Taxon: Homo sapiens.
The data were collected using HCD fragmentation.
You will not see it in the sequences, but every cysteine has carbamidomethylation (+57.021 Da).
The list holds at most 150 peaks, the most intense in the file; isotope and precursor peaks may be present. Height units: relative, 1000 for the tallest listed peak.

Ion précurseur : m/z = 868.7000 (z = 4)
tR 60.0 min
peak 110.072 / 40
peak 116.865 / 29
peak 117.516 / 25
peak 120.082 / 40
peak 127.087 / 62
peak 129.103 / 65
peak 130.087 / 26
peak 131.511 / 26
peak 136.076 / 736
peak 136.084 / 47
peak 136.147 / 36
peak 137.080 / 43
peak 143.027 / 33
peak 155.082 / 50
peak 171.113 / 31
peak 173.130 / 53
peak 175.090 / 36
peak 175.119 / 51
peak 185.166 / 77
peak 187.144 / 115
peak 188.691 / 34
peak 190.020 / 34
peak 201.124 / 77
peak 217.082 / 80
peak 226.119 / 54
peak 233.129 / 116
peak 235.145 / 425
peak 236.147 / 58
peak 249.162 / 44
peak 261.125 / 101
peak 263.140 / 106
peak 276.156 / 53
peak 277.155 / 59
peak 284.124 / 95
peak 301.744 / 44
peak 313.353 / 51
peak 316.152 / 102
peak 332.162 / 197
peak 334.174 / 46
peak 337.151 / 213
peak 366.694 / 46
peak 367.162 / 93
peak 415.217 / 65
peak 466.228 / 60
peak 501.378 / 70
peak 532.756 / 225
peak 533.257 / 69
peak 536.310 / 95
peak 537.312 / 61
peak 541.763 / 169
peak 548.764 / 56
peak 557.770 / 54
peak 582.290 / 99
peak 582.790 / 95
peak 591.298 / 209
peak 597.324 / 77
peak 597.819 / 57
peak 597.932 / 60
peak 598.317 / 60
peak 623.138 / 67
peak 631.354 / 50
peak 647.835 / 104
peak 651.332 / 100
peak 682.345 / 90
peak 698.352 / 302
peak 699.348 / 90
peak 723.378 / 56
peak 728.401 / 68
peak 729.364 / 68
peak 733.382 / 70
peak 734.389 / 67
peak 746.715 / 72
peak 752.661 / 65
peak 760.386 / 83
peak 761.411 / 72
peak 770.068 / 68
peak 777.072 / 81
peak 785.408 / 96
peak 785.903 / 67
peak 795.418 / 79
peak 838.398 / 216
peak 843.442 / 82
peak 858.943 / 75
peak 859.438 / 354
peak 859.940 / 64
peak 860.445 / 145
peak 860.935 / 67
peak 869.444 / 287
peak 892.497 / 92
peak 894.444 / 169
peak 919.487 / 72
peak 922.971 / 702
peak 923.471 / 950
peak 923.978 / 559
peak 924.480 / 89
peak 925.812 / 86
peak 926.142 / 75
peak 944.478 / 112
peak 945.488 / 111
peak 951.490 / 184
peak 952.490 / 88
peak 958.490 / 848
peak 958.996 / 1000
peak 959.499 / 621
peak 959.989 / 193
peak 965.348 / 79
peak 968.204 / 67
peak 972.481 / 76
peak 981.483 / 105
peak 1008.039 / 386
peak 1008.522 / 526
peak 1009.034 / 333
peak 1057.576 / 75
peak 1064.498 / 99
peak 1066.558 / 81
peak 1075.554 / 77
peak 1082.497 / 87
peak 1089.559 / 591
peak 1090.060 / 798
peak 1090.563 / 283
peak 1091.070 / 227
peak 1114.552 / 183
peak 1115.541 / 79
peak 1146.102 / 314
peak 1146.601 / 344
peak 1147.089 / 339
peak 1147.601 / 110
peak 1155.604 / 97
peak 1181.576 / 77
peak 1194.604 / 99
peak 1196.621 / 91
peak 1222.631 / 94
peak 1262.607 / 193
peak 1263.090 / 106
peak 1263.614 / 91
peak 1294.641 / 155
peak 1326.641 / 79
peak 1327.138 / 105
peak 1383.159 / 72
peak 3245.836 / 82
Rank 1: ASGKEPQPGETVIYVAGAFDLFHIGHVDFLEK 99%
Mods: none
Share of listed intensity explained: 62%
Bonds covered: 17 of 31
Order taken from the database: A1-Q7, P8-E10, D20-F22, G25-V27, F29-L30, E31-K32
Peak assignments:
110.072 imm H
120.082 imm F
127.087 int PG-CO
129.103 y1-H2O+
130.087 y1-NH3+
136.076 imm Y
137.080 imm Y iso1
155.082 int PG
171.113 int VA
173.130 int TV-CO
201.124 int TV
226.119 int PQ
235.145 int YV-CO
236.147 int YV-CO iso1
249.162 int IY-CO
263.140 int YV
276.156 y2+
277.155 int IY
284.124 int PGE
366.694 y6-H2O++
532.756 b11-H2O++
533.257 b11-H2O++ iso1
536.310 y4+
537.312 y4+ iso1
541.763 b11++
582.290 b12-H2O++
582.790 b12-H2O++ iso1
591.298 b12++
597.324 int PGETVI
647.835 b13++
651.332 y5+
698.352 b7+
729.364 b14++
733.382 y6-NH3+
734.389 y6-NH3+ iso1
785.408 y13++
785.903 y13++ iso1
843.442 b24+++
858.943 y14++
894.444 y15++
922.971 y16++
923.471 y16++ iso1
923.978 y16++ iso2
924.480 y16++ iso3
944.478 y8+
945.488 y8+ iso1
958.490 y17++
958.996 y17++ iso1
959.499 y17++ iso2
981.483 b10+
1008.039 y18++
1057.576 y9+
1064.498 b11-H2O+
1082.497 b11+
1089.559 y19++
1090.060 y19++ iso1
1090.563 y19++ iso2
1091.070 y19++ iso3
1146.102 y20++
1146.601 y20++ iso1
1181.576 b12+
1194.604 y10+
1294.641 b13+